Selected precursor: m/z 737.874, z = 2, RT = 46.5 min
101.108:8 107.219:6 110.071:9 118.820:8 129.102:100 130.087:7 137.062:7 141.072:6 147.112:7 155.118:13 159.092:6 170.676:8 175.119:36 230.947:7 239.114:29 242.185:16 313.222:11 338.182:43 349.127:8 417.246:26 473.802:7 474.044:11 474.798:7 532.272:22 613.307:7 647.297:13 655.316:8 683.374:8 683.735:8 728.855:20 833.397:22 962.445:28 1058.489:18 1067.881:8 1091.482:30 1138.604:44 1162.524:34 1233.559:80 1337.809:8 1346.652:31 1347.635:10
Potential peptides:
  KLAAEESVDDIER | near certain, 99%
PTMs: none | Matched intensity: 50% | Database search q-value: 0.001 | From protein: glutamate synthase (ferredoxin) (AXG93_3217s1470, A0A176VWF3) | Location: 260-272 | Observed mass: 1473.733 Da | Termini: one end was not made by the enzyme | Residues whose order the peaks leave open: S7-V8, I11-E12
What each peak is: 175.119 = y(1) | 417.246 = y(3) | 532.272 = y(4) | 647.297 = y(5) | 833.397 = y(7) | 962.445 = y(8) | 1091.482 = y(9) | 1162.524 = y(10) | 1233.559 = y(11) | 1346.652 = y(12) | 242.185 = b(2) | 313.222 = b(3) | 1058.489 = b(10) | 101.108 = a(1) | 728.855 = p-H2O(2+)

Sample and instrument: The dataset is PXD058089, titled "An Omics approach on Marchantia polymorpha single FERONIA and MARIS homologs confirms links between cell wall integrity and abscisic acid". Sample species: Marchantia polymorpha. Conditions of this sample: run type: fraction series; material: thallus with rhizoids; pooled conditions: Tak-1, Tak-2, Mpfer-1, Mpmri-1; extract: strong cation exchange fractionation; fraction: SCX fraction 7. Enzyme used for proteolysis: trypsin. Data were collected with HCD fragmentation on Q Exactive Plus.